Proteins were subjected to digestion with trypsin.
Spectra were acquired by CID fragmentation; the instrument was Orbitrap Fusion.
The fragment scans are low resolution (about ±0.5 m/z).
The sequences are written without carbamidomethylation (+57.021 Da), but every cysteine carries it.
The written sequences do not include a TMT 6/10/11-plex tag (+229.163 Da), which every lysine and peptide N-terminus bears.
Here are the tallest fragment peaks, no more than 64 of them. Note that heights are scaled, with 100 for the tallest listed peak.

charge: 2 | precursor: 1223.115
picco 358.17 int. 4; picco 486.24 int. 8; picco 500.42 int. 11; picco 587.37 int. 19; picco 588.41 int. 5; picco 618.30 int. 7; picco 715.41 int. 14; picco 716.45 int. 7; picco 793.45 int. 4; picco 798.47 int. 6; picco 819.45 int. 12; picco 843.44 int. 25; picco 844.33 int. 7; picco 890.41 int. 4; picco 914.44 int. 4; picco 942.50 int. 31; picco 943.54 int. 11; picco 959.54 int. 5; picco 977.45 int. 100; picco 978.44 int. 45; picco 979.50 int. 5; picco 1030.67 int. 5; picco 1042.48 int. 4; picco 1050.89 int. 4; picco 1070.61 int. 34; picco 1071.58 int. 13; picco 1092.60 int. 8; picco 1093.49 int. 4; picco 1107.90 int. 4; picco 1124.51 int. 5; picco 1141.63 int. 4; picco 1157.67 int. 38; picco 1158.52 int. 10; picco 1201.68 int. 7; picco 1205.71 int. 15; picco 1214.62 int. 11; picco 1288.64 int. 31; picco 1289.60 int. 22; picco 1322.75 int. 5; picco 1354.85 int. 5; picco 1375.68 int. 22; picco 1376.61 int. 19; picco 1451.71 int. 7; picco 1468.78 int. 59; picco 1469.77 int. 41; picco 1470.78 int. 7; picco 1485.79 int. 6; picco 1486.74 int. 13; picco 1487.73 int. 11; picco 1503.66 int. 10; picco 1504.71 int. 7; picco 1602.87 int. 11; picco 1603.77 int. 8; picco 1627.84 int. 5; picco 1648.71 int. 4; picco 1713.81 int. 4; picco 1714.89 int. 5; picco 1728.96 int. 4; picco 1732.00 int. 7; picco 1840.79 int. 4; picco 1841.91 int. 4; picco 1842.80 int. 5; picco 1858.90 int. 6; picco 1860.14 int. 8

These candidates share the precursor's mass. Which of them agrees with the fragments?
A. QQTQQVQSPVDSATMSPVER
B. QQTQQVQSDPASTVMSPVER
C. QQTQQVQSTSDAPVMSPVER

Final answer: A, QQTQQVQSPVDSATMSPVER.

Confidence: 0.99
Peaks accounted for: 977.45 = y9, 1468.78 = b11, 978.44 = y9 M+1, 1469.77 = b11 M+1, 1157.67 = b8, 1070.61 = b7, 942.50 = b6, 1288.64 = y12, 843.44 = b5, 1289.60 = y12 M+1, 1375.68 = y13, 1376.61 = y13 M+1, 587.37 = y5 or b3, 715.41 = b4, 1071.58 = b7 M+1, 1486.74 = y14-NH3, 819.45 = y7, 1602.87 = y15, 500.42 = y4, 1487.73 = y14-NH3 M+1, 943.54 = b6 M+1, 1503.66 = y14, 1158.52 = b8 M+1, 486.24 = b2, 1092.60 = y10, 1603.77 = y15 M+1, 1504.71 = y14 M+1, 1451.71 = b11-NH3, 844.33 = b5 M+1, 716.45 = b4 M+1, 1485.79 = y14-H2O, 959.54 = y9-H2O, 1714.89 = y16-NH3 M+1, 1093.49 = y10 M+1, 890.41 = y8, 1713.81 = y16-NH3, 358.17 = b1